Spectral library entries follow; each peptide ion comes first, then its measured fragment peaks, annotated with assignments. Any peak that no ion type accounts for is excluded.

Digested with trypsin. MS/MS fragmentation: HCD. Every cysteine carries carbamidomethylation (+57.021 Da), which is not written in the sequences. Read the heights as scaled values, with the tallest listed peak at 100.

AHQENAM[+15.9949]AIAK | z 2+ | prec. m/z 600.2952
209.10;100.00 [b2]
218.15;31.20 [y2]
181.11;24.10 [a2]
927.49;22.52 [y9-CH4SO]
991.49;21.09 [y9]
869.36;17.64 [b8]
532.78;17.13 [y10-CH4SO++]
337.16;15.32 [b3]
147.11;14.31 [y1]
564.78;13.90 [y10++]
974.47;12.92 [y9-NH3]
863.43;11.30 [y8]
651.28;10.81 [b6]
798.32;10.48 [b7]
799.43;9.11 [y8-CH4SO]
580.24;5.26 [b5]
402.27;5.13 [y4]
568.30;4.97 [precursor-CH4SO++]
466.21;4.94 [b4]
805.35;4.63 [b8-CH4SO]
670.39;4.57 [y7-CH4SO]
266.12;4.39 [internal-HQ]
331.23;4.38 [y3]
399.66;3.90 [b7++]
391.15;3.06 [b7-NH3++]
395.17;2.49 [internal-HQE]
200.14;2.07 [y2-H2O]
Est. probability: 99%

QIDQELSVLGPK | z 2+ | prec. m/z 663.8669
301.19;100.00 [y3]
655.36;91.21 [precursor-H2O++ iso1]
214.15;90.92 [a2]
1085.58;90.14 [y10]
654.86;84.91 [precursor-H2O++]
713.46;76.61 [y7]
600.37;72.90 [y6]
414.27;60.79 [y4]
842.50;52.44 [y8]
244.17;35.28 [y2]
244.09;28.30 [internal-DQ]
597.25;24.88 [b5-NH3]
340.15;24.18 [b3-NH3]
225.12;23.29 [b2-NH3]
357.18;22.33 [b3]
339.17;22.12 [b3-H2O]
971.56;18.20 [y9 iso1]
953.53;17.81 [y9-NH3]
373.14;17.26 [internal-DQE]
513.34;17.03 [y5]
224.14;16.65 [b2-H2O]
242.15;15.91 [b2]
970.56;15.44 [y9]
147.11;12.66 [y1]
226.15;12.21 [y2-H2O]
468.21;12.02 [b4-NH3]
796.39;11.83 [b7-H2O]
895.45;10.77 [b8-H2O]
476.78;6.51 [y9-H2O++]
1008.53;6.46 [b9-H2O]
1065.57;6.39 [b10-H2O]
596.27;6.09 [b5-H2O]
486.22;5.99 [internal-IDQE]
258.11;5.83 [internal-QE]
155.08;5.00 [internal-GP]
467.23;4.91 [b4-H2O]
709.36;4.79 [b6-H2O]
1066.55;3.82 [b10-NH3]
Est. probability: 99%

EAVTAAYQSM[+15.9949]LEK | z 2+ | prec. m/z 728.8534
201.09;100.00 [b2]
914.43;71.68 [y7]
986.47;71.39 [y8 iso1]
985.47;68.41 [y8]
1157.56;64.11 [y10]
921.47;60.16 [y8-CH4SO]
751.37;55.81 [y6]
173.09;52.83 [a2]
1093.55;46.46 [y10-CH4SO]
1056.50;25.39 [y9]
992.51;25.32 [y9-CH4SO]
850.43;20.45 [y7-CH4SO]
183.08;20.15 [b2-H2O]
147.11;17.55 [y1]
383.19;17.27 [b4-H2O]
300.15;17.07 [b3]
559.31;15.09 [y5-CH4SO]
183.11;14.47 [internal-VT-H2O]
201.12;13.82 [internal-VT]
244.13;10.44 [internal-TAA]
Est. probability: 99%

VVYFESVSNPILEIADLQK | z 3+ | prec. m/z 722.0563
929.53;100.00 [y8]
816.45;61.23 [y7]
171.15;48.02 [a2]
687.40;38.87 [y6]
199.14;37.45 [b2]
574.32;36.69 [y5]
183.15;32.67 [internal-PI-CO]
1139.67;29.54 [y10]
503.28;23.17 [y4]
388.26;21.22 [y3]
283.14;19.92 [internal-YF-CO]
362.21;18.44 [b3]
243.13;15.95 [internal-LE]
211.14;13.44 [internal-PI]
440.18;13.24 [internal-YFE]
275.17;13.23 [y2]
311.14;12.93 [internal-YF]
707.34;12.73 [b6-H2O]
806.41;12.38 [b7-H2O]
258.14;11.85 [y2-NH3]
300.16;11.60 [internal-IAD]
725.35;11.49 [b6]
638.32;9.86 [b5]
1007.49;9.01 [b9-H2O]
277.12;8.98 [internal-FE]
257.16;7.89 [y2-H2O]
1042.62;7.44 [y9]
798.44;7.28 [y7-H2O]
453.27;7.11 [internal-PILE]
1025.50;6.93 [b9]
147.11;6.88 [y1]
215.14;6.84 [internal-LE-CO]
202.08;6.82 [internal-SN]
539.25;6.77 [internal-VYFE]
429.20;6.05 [internal-EIAD]
570.34;5.66 [y10++]
824.42;5.65 [b7]
912.51;4.32 [y8-NH3]
242.15;3.18 [internal-LQ]
187.11;2.92 [internal-SV]
Est. probability: 99%

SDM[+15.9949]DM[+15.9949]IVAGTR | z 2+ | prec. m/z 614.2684
503.29;100.00 [y5]
404.22;85.69 [y4]
616.38;58.15 [y6]
814.43;46.26 [y8-CH4SO]
333.19;35.21 [y3]
878.44;30.15 [y8]
263.07;21.47 [internal-DM[+15.9949]]
763.41;15.93 [y7]
175.12;15.14 [y1]
465.13;12.54 [b4]
612.16;7.67 [b5]
548.16;7.31 [b5-CH4SO]
350.10;6.56 [b3]
582.27;6.25 [precursor-CH4SO++]
203.07;6.09 [b2]
1025.48;5.44 [y9]
447.12;5.36 [b4-H2O]
286.10;4.85 [b3-CH4SO]
316.16;3.55 [y3-NH3]
175.07;3.35 [a2]
158.09;2.15 [y1-NH3]
Est. probability: 99%

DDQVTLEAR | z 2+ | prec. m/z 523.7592
589.33;100.00 [y5]
688.40;52.98 [y6]
246.16;30.64 [y2]
359.12;29.17 [b3]
231.06;25.29 [b2]
488.28;19.57 [y4]
375.20;18.07 [y3]
799.43;12.98 [y7-NH3]
203.07;12.78 [a2]
399.73;12.77 [y7-H2O++]
175.12;11.35 [y1]
816.46;9.97 [y7]
341.11;6.41 [b3-H2O]
244.09;6.24 [internal-DQ]
183.11;5.15 [internal-VT-H2O]
458.19;3.93 [b4]
229.13;3.25 [y2-NH3]
215.14;2.38 [internal-TL]
187.14;2.34 [internal-TL-CO]
358.17;2.29 [y3-NH3]
158.09;2.17 [y1-NH3]
670.39;2.14 [y6-H2O]
331.12;1.78 [a3]
342.09;1.36 [b3-NH3]
201.12;1.33 [internal-VT]
571.32;1.33 [y5-H2O]
470.27;1.10 [y4-H2O]
344.18;1.07 [internal-TLE]
213.05;1.02 [b2-H2O]
357.19;1.02 [y3-H2O]
Est. probability: 99%